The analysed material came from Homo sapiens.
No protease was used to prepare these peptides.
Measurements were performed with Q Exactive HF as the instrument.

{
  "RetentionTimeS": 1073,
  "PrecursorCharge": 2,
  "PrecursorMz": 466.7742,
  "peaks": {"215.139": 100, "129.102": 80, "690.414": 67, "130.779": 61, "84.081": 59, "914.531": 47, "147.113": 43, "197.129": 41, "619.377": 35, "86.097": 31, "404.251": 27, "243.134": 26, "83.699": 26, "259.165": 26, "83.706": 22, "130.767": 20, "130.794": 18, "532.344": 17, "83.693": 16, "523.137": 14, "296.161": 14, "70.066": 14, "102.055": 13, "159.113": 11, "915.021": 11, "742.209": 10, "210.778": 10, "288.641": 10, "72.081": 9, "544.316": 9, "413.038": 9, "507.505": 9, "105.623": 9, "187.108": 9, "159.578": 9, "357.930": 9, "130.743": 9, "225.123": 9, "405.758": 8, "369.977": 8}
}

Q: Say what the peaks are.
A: 147.113 is y(1); 404.251 is y(4); 532.344 is y(5); 619.377 is y(6); 690.414 is y(7); 243.134 is b(2); 129.102 is y(1)-H2O; 225.123 is b(2)-H2O; 296.161 is b(3)-H2O; 102.055 is a(1); 215.139 is a(2); 84.081 is immonium K-NH3; 86.097 is immonium L/I

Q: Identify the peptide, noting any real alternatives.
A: ELASKSGLK, probability 0.99

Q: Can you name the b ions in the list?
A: b2.